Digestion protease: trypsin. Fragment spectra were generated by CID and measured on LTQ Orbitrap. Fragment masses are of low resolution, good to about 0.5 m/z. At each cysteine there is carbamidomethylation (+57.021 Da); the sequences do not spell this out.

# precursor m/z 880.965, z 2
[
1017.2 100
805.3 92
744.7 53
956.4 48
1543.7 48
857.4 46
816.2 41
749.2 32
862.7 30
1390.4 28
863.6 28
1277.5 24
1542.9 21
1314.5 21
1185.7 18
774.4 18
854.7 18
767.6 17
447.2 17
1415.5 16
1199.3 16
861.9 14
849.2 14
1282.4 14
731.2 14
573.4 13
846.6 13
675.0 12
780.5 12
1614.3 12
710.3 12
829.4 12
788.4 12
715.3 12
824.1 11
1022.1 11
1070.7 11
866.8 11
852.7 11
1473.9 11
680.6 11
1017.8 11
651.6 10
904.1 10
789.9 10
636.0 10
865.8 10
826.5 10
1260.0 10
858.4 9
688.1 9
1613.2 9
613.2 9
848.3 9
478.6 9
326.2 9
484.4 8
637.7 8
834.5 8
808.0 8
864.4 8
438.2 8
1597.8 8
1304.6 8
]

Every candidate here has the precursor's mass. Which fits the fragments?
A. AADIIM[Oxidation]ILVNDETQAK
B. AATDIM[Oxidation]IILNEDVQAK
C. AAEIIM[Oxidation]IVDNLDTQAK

Final answer: A, AADIIM[Oxidation]ILVNDETQAK.

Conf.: 0.99
Interpreted peaks: 447.2 [y_4]; 805.3 [y_7]; 904.1 [y_8]; 1017.2 [y_9]; 1277.5 [y_11]; 857.4 [b_8]; 956.4 [b_9]; 1070.7 [b_10]; 1185.7 [b_11]; 1314.5 [b_12]; 1415.5 [b_13]; 1543.7 [b_14]; 613.2 [b_6-H2O]; 1597.8 [b_15-NH3]; 858.4 [b_8 13C]